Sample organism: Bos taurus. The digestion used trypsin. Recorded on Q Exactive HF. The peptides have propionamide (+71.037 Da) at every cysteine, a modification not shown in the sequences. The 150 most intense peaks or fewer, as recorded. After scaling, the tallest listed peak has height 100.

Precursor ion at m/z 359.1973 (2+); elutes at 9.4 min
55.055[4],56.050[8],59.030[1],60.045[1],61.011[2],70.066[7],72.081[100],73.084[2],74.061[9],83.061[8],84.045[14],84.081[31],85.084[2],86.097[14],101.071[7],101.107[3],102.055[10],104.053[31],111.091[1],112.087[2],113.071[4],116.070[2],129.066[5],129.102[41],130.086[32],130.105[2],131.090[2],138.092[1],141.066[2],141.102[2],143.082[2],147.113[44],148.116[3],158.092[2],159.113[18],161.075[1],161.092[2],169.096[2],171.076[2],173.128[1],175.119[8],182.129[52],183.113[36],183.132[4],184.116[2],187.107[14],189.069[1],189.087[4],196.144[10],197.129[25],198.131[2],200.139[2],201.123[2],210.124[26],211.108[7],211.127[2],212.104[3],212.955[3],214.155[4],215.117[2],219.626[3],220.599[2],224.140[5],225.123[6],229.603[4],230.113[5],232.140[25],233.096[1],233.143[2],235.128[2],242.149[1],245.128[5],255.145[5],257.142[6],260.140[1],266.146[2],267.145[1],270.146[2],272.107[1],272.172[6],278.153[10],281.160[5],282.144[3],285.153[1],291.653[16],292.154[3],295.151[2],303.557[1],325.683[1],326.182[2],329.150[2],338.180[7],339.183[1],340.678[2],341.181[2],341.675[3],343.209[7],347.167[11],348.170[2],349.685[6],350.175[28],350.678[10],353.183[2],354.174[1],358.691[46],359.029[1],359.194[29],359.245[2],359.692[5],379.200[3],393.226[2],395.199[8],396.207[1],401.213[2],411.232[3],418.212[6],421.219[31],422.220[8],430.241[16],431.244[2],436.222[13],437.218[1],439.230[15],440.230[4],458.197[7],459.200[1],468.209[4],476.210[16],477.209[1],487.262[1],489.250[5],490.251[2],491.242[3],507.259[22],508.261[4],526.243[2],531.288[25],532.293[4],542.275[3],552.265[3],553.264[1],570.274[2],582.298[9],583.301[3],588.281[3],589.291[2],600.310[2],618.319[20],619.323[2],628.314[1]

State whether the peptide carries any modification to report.
The answer is no.

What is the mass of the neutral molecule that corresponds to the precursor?
M = (m/z − 1.00728) × 2 = 716.380 Da.

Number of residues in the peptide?
Length: 7 residues.

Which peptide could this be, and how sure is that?
VSTSAPR
Reliability: 99%

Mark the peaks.
60.05 → imm. S
70.07 → imm. P
72.08 → imm. V
73.08 → imm. V M+1
74.06 → imm. T
112.09 → imm. R-NH3
158.09 → y1-NH3
159.11 → a2
169.10 → b2-H2O
175.12 → y1
187.11 → b2
255.15 → y2-NH3
257.14 → y5-H2O^2
266.15 → y5^2
270.15 → b3-H2O
272.17 → y2
326.18 → y3-NH3
343.21 → y3
430.24 → y4
431.24 → y4 M+1
531.29 → y5
532.29 → y5 M+1
600.31 → y6-H2O
618.32 → y6
619.32 → y6 M+1

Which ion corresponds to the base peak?
Peak at m/z 72.081, assigned imm. V: the immonium ion of valine.

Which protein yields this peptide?
Keratin, type II cytoskeletal 8 (KRT8, P05786), residues 12 to 18; the same sequence is also encoded elsewhere (other genes: 2).